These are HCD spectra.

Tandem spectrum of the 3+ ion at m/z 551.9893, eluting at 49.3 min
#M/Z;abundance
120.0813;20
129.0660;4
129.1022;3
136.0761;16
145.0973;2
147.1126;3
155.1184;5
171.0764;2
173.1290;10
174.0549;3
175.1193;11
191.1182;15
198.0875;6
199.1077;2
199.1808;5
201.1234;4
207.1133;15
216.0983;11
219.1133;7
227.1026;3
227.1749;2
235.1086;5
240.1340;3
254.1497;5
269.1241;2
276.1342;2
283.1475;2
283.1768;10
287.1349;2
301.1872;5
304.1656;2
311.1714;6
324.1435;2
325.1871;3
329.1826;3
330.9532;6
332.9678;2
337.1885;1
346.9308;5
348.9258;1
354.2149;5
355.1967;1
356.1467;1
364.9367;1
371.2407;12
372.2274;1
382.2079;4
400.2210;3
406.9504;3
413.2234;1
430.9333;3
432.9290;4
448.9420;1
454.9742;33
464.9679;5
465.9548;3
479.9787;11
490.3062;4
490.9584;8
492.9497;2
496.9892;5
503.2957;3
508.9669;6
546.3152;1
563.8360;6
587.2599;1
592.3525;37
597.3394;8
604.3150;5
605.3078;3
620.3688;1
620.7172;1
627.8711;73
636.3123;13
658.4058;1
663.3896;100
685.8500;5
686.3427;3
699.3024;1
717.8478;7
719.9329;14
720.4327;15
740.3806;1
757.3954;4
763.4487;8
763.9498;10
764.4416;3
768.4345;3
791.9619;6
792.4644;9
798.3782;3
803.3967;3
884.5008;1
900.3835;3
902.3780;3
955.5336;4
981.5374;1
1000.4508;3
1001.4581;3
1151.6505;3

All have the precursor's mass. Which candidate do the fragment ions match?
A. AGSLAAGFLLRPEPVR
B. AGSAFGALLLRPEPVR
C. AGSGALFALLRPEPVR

A (AGSLAAGFLLRPEPVR). Count the b and y ions that match: 15 for A, 10 for B and 10 for C.

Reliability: 99%
Fragment ions:
| m/z | ion |
|---|---|
| 120.0813 | imm F |
| 129.0660 | b2 |
| 173.1290 | int. SL-28 |
| 175.1193 | y1 |
| 198.0875 | b3-18 |
| 199.1077 | int. PE-28 |
| 199.1808 | int. LL-28 |
| 201.1234 | int. SL |
| 216.0983 | b3 |
| 227.1026 | int. PE |
| 227.1749 | int. LL |
| 276.1342 | int. AGF |
| 301.1872 | a4 |
| 311.1714 | b4-18 |
| 329.1826 | b4 |
| 354.2149 | y3-17 |
| 371.2407 | y3 |
| 372.2274 | a5 |
| 382.2079 | b5-18 |
| 400.2210 | b5 |
| 490.3062 | y8^2+ |
| 546.3152 | p-17^3+ |
| 563.8360 | y9^2+ |
| 592.3525 | y10^2+ |
| 597.3394 | y5 |
| 627.8711 | y11^2+ |
| 663.3896 | y12^2+ |
| 719.9329 | y13^2+ |
| 720.4327 | y13^2+ iso1 |
| 763.4487 | y14^2+ |
| 763.9498 | y14^2+ iso1 |
| 791.9619 | y15^2+ |
| 792.4644 | y15^2+ iso1 |